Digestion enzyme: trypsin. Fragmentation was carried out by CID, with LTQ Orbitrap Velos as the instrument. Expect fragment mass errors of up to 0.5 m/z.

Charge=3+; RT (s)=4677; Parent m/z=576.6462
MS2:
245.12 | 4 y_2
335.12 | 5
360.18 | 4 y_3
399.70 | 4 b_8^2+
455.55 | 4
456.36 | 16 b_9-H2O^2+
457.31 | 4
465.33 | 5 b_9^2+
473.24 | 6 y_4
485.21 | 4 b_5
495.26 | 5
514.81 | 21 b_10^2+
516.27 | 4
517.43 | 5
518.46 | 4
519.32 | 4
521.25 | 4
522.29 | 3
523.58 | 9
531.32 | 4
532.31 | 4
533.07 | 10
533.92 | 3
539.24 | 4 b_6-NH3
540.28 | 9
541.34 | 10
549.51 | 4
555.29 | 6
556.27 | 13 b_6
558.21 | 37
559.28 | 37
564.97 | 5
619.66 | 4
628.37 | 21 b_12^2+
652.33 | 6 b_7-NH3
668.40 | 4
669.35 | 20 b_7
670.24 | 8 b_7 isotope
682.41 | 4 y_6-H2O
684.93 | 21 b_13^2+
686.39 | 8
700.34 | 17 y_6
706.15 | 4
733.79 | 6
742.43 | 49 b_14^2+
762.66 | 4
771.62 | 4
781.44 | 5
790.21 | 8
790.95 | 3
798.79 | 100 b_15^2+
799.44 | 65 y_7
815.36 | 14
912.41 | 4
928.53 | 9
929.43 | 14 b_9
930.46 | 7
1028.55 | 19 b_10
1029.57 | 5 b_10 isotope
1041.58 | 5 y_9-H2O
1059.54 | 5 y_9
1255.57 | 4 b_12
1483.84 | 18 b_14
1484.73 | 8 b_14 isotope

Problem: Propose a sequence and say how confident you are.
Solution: DAALNAIEMVNLLDII - 0.99

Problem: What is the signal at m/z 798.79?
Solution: At m/z 798.79: b_15^2+, corresponding to the first 15 residues (DAALNAIEMVNLLDI), charge 2+.